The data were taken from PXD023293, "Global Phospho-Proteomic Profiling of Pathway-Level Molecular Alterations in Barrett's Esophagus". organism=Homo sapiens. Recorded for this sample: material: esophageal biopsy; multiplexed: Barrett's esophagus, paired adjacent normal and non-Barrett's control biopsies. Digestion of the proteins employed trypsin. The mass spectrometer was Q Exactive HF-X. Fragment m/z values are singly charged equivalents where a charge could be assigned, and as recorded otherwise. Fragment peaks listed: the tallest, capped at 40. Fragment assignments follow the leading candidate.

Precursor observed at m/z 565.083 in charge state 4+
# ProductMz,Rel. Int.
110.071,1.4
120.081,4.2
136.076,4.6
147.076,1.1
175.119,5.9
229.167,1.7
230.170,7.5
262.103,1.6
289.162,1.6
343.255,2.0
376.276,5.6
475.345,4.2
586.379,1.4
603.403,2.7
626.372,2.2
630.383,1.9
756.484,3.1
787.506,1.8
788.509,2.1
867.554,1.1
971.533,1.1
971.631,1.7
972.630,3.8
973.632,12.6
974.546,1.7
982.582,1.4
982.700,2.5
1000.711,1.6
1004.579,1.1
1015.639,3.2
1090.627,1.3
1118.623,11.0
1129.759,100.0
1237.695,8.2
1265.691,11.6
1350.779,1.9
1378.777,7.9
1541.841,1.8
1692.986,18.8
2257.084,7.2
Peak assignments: y1 +K(+229.16) (376.276), y2 +V (475.345), y3 +Q (603.403), b6 (1004.579), b7 +N (1118.623), b8 +F (1265.691), b9 +L (1378.777), b10 +Y (1541.841), y3-17 (586.379), a7 (1090.627), a8 (1237.695), a9 (1350.779), immonium F (120.081), immonium Y (136.076), tag ion (230.170)
Peptide: (+229.16)-GADK(+229.16)SSNFLYLQVK(+229.16) 0.99
Chemical formula: C95[13C]12H172N21[15N]3O28; Calculated monoisotopic mass: 2256.3087 Da; Taxon: Homo sapiens; Measured neutral mass: 2256.303 Da; Order taken from the database: G1-S6